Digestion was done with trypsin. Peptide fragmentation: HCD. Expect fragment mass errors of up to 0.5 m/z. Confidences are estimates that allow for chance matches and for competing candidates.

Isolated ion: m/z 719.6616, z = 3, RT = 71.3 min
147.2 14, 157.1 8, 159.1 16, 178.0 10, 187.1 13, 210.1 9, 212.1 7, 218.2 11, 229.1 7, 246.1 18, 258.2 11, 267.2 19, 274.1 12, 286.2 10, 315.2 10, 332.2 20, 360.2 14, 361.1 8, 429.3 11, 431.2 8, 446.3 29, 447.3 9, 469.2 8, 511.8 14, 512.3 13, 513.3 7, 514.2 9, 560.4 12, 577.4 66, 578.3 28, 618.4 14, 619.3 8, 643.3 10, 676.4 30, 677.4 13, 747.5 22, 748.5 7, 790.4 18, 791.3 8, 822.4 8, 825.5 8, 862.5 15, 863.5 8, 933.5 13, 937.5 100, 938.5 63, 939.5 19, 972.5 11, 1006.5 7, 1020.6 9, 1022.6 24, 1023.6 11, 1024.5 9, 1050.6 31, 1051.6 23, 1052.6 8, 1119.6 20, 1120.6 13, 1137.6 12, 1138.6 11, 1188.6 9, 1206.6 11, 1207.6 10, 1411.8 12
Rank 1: FFEH[Carbamidomethyl]FGDLSSADAVMNNAK
Probability correct: 35%
Also possible: [Carbamidomethyl]-FFEHFGDLSSADAVMNNAK (25%); FFE[Carbamidomethyl]HFGDLSSADAVMNNAK (10%)
These differ only in where the modification sits.
Measured neutral mass: 2155.963 Da
Identified fragments, assuming the first: 147.2 = y1, 218.2 = y2, 332.2 = y3, 446.3 = y4, 577.4 = y5, 676.4 = y6, 747.5 = y7, 862.5 = y8, 933.5 = y9, 1020.6 = y10, 618.4 = b4, 822.4 = b6, 937.5 = b7, 469.2 = b7²⁺, 1050.6 = b8, 1137.6 = b9, 315.2 = y3-NH3, 429.3 = y4-NH3, 1119.6 = b9-H2O, 1206.6 = b10-H2O, 267.2 = a2, 1022.6 = a8, 560.4 = y5-NH3 or b9-H2O²⁺, 447.3 = y4 iso1, 578.3 = y5 iso1, 677.4 = y6 iso1, 748.5 = y7 iso1, 863.5 = y8 iso1, 938.5 = b7 iso1, 1051.6 = b8 iso1, 1120.6 = b9-H2O iso1, 1207.6 = b10-H2O iso1